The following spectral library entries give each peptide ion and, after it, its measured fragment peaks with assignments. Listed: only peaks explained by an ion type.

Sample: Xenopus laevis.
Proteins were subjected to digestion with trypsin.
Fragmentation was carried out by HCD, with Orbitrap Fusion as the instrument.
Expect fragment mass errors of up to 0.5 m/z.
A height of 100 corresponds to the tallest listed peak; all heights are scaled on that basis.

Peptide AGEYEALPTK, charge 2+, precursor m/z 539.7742
[129.05,38][b2] [136.06,22][imm Y] [147.06,15][y1] [248.13,12][y2] [258.04,24][b3] [265.06,9][y5^2]
[327.17,10][y3-18] [345.16,100][y3] [404.10,6][b4-17] [411.30,5][y7^2] [421.14,3][b4] [458.26,19][y4]
[459.20,6][y4 M+1] [529.30,27][y5] [530.33,10][y5 M+1] [550.19,3][b5] [640.32,6][y6-18] [641.48,3][y6-18 M+1]
[658.27,28][y6] [659.27,12][y6 M+1] [716.43,2][b7-18] [821.41,34][y7] [822.38,20][y7 M+1] [950.53,5][y8]
[951.41,4][y8 M+1] [989.43,1][y9-18] [1007.53,10][y9] [1008.58,6][y9 M+1]
Match probability: 0.99

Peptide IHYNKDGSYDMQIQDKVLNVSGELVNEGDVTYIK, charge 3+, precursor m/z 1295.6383
[129.14,44][y1-18] [136.14,22][imm Y] [147.19,21][y1] [251.15,77][b2] [260.16,31][y2] [414.21,54][b3]
[524.43,27][y4] [528.31,23][b4] [623.35,27][y5] [753.34,17][b6-18] [771.39,37][b6] [795.36,27][y7]
[810.39,20][b7-18] [915.47,22][b8] [969.06,48][b16^2] [1018.74,100][b17^2] [1038.52,39][y9] [1078.57,39][b9]
[1132.34,54][b19^2] [1181.83,88][b20^2] [1193.64,57][b10] [1318.54,57][b23^2] [1362.68,45][y12-17] [1436.85,47][y13]
[1523.70,68][y14] [1524.73,58][y14 M+1] [1632.15,14][b29^2] [1679.83,15][y30^2] [1681.56,20][b30^2]
Match probability: 0.99

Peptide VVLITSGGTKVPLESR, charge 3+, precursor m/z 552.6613
[171.20,80][a2] [199.09,100][b2] [301.26,11][y5^2] [312.24,13][b3] [373.18,13][y3-18] [486.23,14][y4-18]
[565.90,32][y11^2] [601.23,85][y5] [602.21,32][y5 M+1] [616.37,82][y12^2] [672.92,39][y13^2] [700.28,24][y6]
[729.50,90][y14^2] [956.59,62][b10] [957.49,15][b10 M+1] [1043.43,9][y10] [1130.58,13][y11] [1131.62,7][y11 M+1]
[1231.72,13][y12]
Match probability: 0.99